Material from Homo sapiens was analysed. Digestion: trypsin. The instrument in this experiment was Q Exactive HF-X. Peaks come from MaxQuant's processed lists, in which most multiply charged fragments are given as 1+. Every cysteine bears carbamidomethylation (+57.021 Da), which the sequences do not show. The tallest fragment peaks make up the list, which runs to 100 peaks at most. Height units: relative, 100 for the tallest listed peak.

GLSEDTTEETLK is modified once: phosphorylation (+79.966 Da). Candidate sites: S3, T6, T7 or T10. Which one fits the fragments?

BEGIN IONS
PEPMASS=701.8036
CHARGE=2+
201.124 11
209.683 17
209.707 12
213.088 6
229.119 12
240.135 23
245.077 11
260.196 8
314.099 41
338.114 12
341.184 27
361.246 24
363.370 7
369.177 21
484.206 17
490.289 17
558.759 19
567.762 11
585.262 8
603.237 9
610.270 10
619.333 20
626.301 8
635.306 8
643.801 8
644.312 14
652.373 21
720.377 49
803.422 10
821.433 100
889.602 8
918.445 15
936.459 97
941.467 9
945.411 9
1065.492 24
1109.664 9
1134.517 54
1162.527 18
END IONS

site: S3 | peptide: GLS(ph)EDTTEETLK. Placement on S3 fits y7 at 821.433, y8 at 936.459 and y9 at 1065.492; placement on T6 does not. S3, not T7, is consistent with y6 at 720.377, y7 at 821.433 and y8 at 936.459. The assignment to S3 agrees with y6 at 720.377, y7 at 821.433 and y8 at 936.459, while the assignment to T10 does not.

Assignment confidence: confident
Ion assignments:
| m/z | ion |
|---|---|
| 240.14 | b3-H3PO4 |
| 245.08 | internal ED |
| 260.20 | y2 |
| 338.11 | b3 |
| 361.25 | y3 |
| 369.18 | b4-H3PO4 |
| 484.21 | b5-H3PO4 |
| 490.29 | y4 |
| 567.76 | y10-H3PO4^2 |
| 585.26 | b6-H3PO4 |
| 619.33 | y5 |
| 720.38 | y6 |
| 803.42 | y7-H2O |
| 821.43 | y7 |
| 918.45 | y8-H2O |
| 936.46 | y8 |
| 1065.49 | y9 |
| 1134.52 | y10-H3PO4 |